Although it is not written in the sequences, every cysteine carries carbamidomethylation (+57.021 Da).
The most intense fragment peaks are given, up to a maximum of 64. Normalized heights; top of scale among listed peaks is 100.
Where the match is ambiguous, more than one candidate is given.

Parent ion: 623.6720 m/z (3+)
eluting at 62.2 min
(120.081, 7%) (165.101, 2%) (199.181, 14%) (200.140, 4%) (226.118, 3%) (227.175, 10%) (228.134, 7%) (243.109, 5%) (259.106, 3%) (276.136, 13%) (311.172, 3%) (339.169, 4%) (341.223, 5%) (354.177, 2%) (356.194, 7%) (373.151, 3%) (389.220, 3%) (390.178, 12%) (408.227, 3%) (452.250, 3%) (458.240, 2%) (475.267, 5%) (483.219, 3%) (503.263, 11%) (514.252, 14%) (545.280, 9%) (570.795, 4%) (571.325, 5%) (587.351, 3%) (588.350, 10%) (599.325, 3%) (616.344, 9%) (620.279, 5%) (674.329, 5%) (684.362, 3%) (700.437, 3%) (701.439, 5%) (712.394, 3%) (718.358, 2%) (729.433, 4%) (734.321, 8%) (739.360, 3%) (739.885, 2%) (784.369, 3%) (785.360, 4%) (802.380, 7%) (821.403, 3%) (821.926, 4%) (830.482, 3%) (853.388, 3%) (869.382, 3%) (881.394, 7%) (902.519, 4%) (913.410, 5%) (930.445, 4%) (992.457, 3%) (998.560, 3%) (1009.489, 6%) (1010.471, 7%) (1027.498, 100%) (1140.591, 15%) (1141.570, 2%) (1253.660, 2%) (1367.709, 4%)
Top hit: ILFQNIIPQQEHNFK
Probability correct: 0.99
Chemical formula: C87H133N23O23
Monoisotopic mass: 1867.9945 Da
Precursor error: -0.2 ppm
Bonds covered: 10 of 14
Precursor neutral mass: 1867.994 Da
Identified fragments:
ion	m/z
y3+	408.227
y4+	545.280
y5+	674.329
y6+	802.380
y7+	930.445
y8+	1027.498
y8++	514.252
y9+	1140.591
y9++	570.795
y10+	1253.660
y11+	1367.709
y11++	684.362
y13++	821.926
b2+	227.175
b5+	616.344
b6+	729.433
y6-H2O+	784.369
y6-NH3+	785.360
y7-NH3+	913.410
y8-H2O+	1009.489
y8-NH3+	1010.471
y12-NH3++	739.885
b5-NH3+	599.325
b6-NH3+	712.394
a2+	199.181
a5+	588.350
a6+	701.439
int(NI-CO)	200.140
int(PQ)	226.118
int(NI)	228.134
int(QN)	243.109
int(FQ)	276.136
int(PQQ)	354.177
int(QNI)	356.194
int(LFQ)	389.220
int(FQN)	390.178
int(PQQE)	483.219
int(LFQN)	503.263
int(PQQEH)	620.279
int(PQQEHN)	734.321
F immonium	120.081

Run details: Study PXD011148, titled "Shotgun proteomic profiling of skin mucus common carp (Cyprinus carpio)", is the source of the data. The sample was sourced from Cyprinus carpio. Recorded for this sample: material: skin mucus; treatment: Ichthyophthirius multifiliis exposure by cohabitation; time: 1 day post-exposure; group: exposed 1 day. Digestion enzyme: trypsin. The measurements were made on TripleTOF 5600.